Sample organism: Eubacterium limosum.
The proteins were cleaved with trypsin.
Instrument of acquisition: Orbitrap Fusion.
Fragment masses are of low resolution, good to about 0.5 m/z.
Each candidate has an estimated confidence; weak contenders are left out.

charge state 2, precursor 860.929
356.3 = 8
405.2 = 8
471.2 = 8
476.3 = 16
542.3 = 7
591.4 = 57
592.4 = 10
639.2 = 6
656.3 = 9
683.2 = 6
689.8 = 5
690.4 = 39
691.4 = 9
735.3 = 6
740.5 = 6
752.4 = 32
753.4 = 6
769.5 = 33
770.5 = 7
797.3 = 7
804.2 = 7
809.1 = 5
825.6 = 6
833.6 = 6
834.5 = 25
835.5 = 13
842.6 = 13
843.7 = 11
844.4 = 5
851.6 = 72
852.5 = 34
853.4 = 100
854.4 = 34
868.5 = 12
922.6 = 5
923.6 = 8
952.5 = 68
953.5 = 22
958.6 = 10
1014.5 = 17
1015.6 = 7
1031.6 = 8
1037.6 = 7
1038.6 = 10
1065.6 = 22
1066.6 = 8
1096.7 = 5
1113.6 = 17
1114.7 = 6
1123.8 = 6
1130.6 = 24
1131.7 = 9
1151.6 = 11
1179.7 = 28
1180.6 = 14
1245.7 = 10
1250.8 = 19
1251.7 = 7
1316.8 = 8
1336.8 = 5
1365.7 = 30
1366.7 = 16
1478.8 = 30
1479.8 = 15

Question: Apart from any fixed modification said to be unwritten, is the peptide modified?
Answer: No reportable modification.

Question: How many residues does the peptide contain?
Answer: The peptide has 15 residues.

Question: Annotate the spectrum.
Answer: 405.2 [y3], 476.3 [y4], 591.4 [y5], 690.4 [y6], 853.4 [y7], 952.5 [y8], 1065.6 [y9], 1179.7 [y10], 1250.8 [y11], 1365.7 [y12], 1478.8 [y13], 804.2 [y14++], 356.3 [b3], 471.2 [b4], 542.3 [b5], 656.3 [b6], 769.5 [b7], 868.5 [b8], 1031.6 [b9], 1130.6 [b10], 1245.7 [b11], 1316.8 [b12], 639.2 [b6-NH3], 752.4 [b7-NH3], 1014.5 [b9-NH3], 1113.6 [b10-NH3], 592.4 [y5 isotope], 691.4 [y6 isotope], 753.4 [b7-NH3 isotope], 770.5 [b7 isotope], 854.4 [y7 isotope], 953.5 [y8 isotope], 1015.6 [b9-NH3 isotope], 1066.6 [y9 isotope], 1114.7 [b10-NH3 isotope], 1131.7 [b10 isotope], 1180.6 [y10 isotope], 1251.7 [y11 isotope], 1366.7 [y12 isotope], 1479.8 [y13 isotope]

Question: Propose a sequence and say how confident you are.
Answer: NQLDANLVYVDATER 99%

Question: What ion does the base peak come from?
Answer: m/z 853.4: y7, the last 7 residues (YVDATER), charge 1+.

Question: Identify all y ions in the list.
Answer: y3, y4, y5, y6, y7, y8, y9, y10, y11, y12, y13 and y14.